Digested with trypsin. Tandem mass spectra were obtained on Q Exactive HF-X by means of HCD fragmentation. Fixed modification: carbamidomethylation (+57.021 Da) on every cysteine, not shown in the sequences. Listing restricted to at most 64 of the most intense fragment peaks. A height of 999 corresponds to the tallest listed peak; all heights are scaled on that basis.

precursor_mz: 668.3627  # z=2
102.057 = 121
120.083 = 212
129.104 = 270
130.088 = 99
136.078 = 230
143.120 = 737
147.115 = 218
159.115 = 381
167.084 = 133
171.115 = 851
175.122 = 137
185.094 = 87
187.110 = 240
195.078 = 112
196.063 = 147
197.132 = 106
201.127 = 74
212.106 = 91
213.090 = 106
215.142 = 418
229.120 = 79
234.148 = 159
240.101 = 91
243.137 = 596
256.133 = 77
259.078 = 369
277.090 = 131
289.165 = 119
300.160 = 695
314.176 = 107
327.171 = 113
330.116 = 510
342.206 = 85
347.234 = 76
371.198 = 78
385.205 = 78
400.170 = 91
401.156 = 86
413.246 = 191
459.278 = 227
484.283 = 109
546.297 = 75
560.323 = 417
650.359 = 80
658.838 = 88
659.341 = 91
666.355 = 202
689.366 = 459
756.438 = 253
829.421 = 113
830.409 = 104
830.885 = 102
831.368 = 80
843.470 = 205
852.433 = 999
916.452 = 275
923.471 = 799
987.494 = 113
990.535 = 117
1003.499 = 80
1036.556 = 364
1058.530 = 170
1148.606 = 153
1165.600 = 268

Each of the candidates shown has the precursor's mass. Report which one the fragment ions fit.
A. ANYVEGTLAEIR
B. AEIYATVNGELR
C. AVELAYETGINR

C, that is, AVELAYETGINR. The b and y ions that match come to 1 for A, 2 for B and 12 for C.

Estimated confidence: 90%
Assigned peaks:
E immonium 102.057
Y immonium 136.078
a2 143.120
b2 171.115
y1 175.122
VE-CO internal 201.127
EL-CO internal 215.142
VE internal 229.120
EL internal 243.137
y2 289.165
b3 300.160
ELA internal 314.176
VEL internal 342.206
b4 413.246
y4 459.278
b5 484.283
y5 560.323
y6 689.366
y7 852.433
b9-H2O 916.452
y8 923.471
y9 1036.556
y10 1165.600